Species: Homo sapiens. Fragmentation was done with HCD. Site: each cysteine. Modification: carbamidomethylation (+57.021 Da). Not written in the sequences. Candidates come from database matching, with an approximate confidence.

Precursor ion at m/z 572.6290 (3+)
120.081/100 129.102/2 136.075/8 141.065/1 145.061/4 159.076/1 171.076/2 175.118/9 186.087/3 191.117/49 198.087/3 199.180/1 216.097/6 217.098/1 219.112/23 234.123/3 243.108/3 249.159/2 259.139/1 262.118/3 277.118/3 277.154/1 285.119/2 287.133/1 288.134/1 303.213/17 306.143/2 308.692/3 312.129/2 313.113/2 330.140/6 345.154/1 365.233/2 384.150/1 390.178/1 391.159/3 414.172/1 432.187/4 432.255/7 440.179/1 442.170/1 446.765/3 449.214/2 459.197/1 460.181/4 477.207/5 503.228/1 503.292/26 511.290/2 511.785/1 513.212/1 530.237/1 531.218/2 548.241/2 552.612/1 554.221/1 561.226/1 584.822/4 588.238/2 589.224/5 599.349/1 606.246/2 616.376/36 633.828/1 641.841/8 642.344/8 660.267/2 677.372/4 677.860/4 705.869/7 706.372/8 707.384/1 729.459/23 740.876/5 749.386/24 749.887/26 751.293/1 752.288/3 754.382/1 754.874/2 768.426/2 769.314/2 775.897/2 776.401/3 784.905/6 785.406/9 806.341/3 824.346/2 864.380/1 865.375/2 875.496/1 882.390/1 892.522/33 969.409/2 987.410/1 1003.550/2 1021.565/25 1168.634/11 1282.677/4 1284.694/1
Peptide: FASGANFEYIIAEKR (prob. 0.99)
Molecular formula: C79H118N20O23
Precursor error: -1.6 ppm
Bonds covered: 13 of 14
Protein match: Enoyl-CoA hydratase, mitochondrial (ECHS1, P30084)
Location: 27-41
Species: Homo sapiens
Labelled peaks:
* 120.08 = imm F
* 136.08 = imm Y
* 141.07 = int(AS-H2O)
* 145.06 = int(SG)
* 159.08 = int(AS)
* 175.12 = y1+
* 186.09 = int(AN)
* 191.12 = a2+
* 198.09 = int(ASG-H2O)
* 216.10 = int(ASG)
* 219.11 = b2+
* 234.12 = int(NF-CO)
* 243.11 = int(GAN)
* 249.16 = int(YI-CO)
* 262.12 = int(NF)
* 277.12 = int(FE)
* 277.15 = int(YI)
* 287.13 = int(ASGA)
* 288.13 = b3-H2O+
* 303.21 = y2+
* 306.14 = b3+
* 308.69 = y5++
* 330.14 = int(SGAN)
* 345.15 = b4-H2O+
* 365.23 = y6++
* 390.18 = int(GANF)
* 391.16 = int(NFE)
* 432.26 = y3+
* 440.18 = int(FEY)
* 446.77 = y7++
* 503.29 = y4+
* 511.29 = y8++
* 530.24 = b6-H2O+
* 531.22 = b6-NH3+
* 548.24 = b6+
* 554.22 = int(NFEY)
* 584.82 = y9++
* 599.35 = y5-NH3+
* 616.38 = y5+
* 641.84 = y10++
* 642.34 = y10++ 13C
* 705.87 = y12++
* 706.37 = y12++ 13C
* 729.46 = y6+
* 740.88 = y13-NH3++
* 749.39 = y13++
* 749.89 = y13++ 13C
* 775.90 = y14-H2O++
* 776.40 = y14-H2O++ 13C
* 784.91 = y14++
* 785.41 = y14++ 13C
* 806.34 = b8-H2O+
* 875.50 = y7-NH3+
* 892.52 = y7+
* 969.41 = b9-H2O+
* 987.41 = b9+
* 1003.55 = y8-H2O+
* 1021.57 = y8+
* 1168.63 = y9+
* 1282.68 = y10+